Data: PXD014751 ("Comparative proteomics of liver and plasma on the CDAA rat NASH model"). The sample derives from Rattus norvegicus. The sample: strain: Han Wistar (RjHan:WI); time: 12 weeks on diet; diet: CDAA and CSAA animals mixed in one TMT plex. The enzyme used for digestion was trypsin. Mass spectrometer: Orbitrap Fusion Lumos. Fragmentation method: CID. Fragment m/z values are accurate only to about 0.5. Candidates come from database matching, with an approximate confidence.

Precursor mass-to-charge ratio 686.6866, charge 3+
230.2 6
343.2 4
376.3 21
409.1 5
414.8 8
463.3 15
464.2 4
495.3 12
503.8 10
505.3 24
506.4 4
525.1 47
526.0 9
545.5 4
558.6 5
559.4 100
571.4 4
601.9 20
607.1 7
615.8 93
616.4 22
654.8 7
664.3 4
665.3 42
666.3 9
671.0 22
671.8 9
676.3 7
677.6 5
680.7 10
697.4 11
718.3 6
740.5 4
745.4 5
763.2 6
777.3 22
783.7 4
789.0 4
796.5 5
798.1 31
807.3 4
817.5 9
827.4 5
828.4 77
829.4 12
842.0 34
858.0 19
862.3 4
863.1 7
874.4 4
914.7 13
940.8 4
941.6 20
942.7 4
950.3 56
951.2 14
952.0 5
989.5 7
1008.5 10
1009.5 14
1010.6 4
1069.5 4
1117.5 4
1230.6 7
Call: (tmt)-GHFFVGDQIYC(cam)EK(tmt), near certain, 99%
PTMs: a TMT 6/10/11-plex tag on the N-terminus, carbamidomethylation on C11 and a TMT 6/10/11-plex tag on K13
Chemical formula: C89[13C]8H142N20[15N]2O25S
Theoretical neutral mass: 2057.0446 Da
Precursor error: -3.2 ppm
Bond coverage: 10 of 12
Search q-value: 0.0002
Protein's organism: Rattus norvegicus
Precursor neutral mass: 2057.038 Da
Peak labels: y(1) = 376.3, y(4)++ = 414.8, b(7)++ = 495.3, y(2) = 505.3, y(2) 13C = 506.4, b(8)++ = 559.4, b(3) = 571.4, b(9)++ = 615.8, y(3) = 665.3, y(3) 13C = 666.3, y(9)++ = 671.0, parent-H2O+++ = 680.7, b(10)++ = 697.4, b(4) = 718.3, b(11)++ = 777.3, b(5) = 817.5, y(4) = 828.4, y(4) 13C = 829.4, b(12)++ = 842.0, b(6) = 874.4, y(5) = 941.6, y(5) 13C = 942.7, b(7) = 989.5, y(6) = 1069.5, b(8) = 1117.5, b(9) = 1230.6